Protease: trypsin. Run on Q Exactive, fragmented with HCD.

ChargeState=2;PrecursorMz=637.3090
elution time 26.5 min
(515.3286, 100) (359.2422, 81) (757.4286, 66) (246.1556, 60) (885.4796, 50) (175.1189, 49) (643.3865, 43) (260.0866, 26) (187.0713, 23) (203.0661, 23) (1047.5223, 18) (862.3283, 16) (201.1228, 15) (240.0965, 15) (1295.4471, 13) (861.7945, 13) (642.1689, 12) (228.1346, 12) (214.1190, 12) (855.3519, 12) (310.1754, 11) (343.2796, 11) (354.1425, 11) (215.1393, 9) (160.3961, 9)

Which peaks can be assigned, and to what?
  515.3286 y5
  359.2422 y3
  757.4286 y7
  246.1556 y2
  885.4796 y8
  175.1189 y1
  643.3865 y6
  260.0866 b3
  187.0713 int GE
  203.0661 b2

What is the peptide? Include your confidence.
SDGEQNQGVIAR
Assignment confidence: 0.99

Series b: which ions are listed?
b2 and b3.

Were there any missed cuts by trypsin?
None present.